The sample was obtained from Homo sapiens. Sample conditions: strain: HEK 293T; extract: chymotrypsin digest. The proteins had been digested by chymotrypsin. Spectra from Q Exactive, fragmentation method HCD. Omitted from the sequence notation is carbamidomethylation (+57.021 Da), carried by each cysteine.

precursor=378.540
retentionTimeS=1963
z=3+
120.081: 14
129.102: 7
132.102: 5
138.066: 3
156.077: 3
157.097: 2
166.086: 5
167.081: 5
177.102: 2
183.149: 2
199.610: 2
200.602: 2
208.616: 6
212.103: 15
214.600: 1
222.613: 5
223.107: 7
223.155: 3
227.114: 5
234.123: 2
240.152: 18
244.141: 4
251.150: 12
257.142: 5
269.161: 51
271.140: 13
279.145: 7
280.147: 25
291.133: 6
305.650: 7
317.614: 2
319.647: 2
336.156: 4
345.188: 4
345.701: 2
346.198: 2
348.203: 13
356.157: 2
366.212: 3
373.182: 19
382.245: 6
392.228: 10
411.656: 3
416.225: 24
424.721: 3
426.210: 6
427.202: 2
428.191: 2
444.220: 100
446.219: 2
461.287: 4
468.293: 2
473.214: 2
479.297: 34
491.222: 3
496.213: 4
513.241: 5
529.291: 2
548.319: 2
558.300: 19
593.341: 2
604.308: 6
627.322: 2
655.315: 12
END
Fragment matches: b4+ = 444.220, y2+ = 269.161, y4+ = 479.297, a4+ = 416.225, b3+ = 373.182, y4++ = 240.152, PN internal = 212.103, PIH internal = 348.203, b5++ = 271.140, b6+ = 655.315, y2-H2O+ = 251.150, b4-H2O+ = 426.210, y3+ = 382.245, y1+ = 132.102, b4++ = 222.613, b2-NH3+ = 227.114, a3+ = 345.188, b2+ = 244.141, y4-H2O+ = 461.287, b8-NH3++ = 424.721, y6++ = 345.701, a6+ = 627.322, b3-NH3+ = 356.157, y5+ = 593.341, b6-NH3++ = 319.647
Ranking:
1. SREAPNPIHL (firm)
Molecular formula: C49H80N16O15; Theoretical neutral mass: 1132.5989 Da; From protein: Eukaryotic translation initiation factor 3 subunit F (EIF3F, O00303); Location: 191-200; Species: Homo sapiens